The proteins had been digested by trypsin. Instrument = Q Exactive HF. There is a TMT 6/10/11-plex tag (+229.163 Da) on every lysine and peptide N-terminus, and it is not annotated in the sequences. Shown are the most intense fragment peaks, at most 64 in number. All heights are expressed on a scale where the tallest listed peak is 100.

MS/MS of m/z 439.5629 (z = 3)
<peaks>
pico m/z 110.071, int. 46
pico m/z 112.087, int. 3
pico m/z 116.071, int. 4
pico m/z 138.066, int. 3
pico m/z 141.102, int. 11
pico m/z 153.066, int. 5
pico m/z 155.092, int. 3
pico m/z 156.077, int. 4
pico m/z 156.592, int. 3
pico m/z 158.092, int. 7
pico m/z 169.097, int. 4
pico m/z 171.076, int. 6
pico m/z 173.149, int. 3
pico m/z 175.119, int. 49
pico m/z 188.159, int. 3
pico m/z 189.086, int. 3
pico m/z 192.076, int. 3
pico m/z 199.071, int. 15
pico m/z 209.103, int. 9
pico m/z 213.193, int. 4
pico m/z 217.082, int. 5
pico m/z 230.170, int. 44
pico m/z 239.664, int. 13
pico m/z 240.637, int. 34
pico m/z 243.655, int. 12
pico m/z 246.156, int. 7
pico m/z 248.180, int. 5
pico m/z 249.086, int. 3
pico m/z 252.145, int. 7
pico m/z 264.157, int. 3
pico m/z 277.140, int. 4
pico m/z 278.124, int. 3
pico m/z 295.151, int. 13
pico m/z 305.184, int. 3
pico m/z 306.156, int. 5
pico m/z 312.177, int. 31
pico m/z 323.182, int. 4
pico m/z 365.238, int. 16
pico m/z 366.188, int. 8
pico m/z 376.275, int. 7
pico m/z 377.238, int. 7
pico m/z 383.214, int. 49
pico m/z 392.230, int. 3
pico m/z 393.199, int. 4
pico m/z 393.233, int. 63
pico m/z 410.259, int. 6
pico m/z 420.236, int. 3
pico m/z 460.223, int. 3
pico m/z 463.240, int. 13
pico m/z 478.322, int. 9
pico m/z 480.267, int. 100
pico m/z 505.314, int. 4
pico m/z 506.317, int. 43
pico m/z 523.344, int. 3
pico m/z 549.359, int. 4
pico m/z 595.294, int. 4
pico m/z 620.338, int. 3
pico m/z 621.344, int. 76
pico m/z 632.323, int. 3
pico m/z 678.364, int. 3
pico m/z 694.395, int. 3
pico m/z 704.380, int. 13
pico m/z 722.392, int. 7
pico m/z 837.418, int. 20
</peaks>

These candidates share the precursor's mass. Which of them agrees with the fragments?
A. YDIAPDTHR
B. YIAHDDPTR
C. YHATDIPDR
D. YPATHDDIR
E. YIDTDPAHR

Candidate E. Count of matched b and y ions: 5 for A, 3 for B, 2 for C, 2 for D and 12 for E.

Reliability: 99%
Marked peaks:
mz,ion
175.119,y1
312.177,y2
156.592,y2(2+)
383.214,y3
480.267,y4
240.637,y4(2+)
595.294,y5
393.233,b1
506.317,b2
621.344,b3
722.392,b4
837.418,b5
158.092,y1-NH3
295.151,y2-NH3
366.188,y3-NH3
463.240,y4-NH3
704.380,b4-H2O
365.238,a1
478.322,a2
694.395,a4
141.102,internal PA-CO
169.097,internal PA
189.086,internal DT-CO
199.071,internal DT-H2O
209.103,internal AH
217.082,internal DT
306.156,internal PAH
110.071,immonium H
112.087,immonium R-NH3
230.170,cleaved tag